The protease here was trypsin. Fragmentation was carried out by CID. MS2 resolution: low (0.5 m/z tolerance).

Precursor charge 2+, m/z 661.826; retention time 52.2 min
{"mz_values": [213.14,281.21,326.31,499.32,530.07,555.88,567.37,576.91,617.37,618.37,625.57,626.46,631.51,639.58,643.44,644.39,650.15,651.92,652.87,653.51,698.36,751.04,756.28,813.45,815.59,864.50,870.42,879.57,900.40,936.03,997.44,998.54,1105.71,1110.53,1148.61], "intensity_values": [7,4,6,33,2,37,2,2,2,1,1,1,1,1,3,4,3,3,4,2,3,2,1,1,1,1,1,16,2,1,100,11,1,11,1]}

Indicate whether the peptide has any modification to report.
No modifications to list.

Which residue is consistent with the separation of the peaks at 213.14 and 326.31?
The gap comes to 113.17. The residue that fits is leucine or isoleucine (L/I), residue mass 113.08.

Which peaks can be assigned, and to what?
b2 213.14
b3 326.31
y9^2 499.32
y10^2 555.88
p-H2O^2 652.87
y6 698.36
y9 997.44
y9 iso1 998.54
y10 1110.53
b11 1148.61

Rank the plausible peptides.
LVIPSDMGYGDR
How sure: almost certain, 99%
Lower-ranked matches: none close

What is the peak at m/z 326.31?
m/z 326.31: b3, the first 3 residues (LVI), charge 1+.

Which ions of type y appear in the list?
y6, y9 and y10.

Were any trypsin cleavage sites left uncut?
None present.

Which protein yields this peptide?
peptidylprolyl isomerase (fkbp2-l, Q7Z288), residues 107 to 118 (shared; other genes: 1).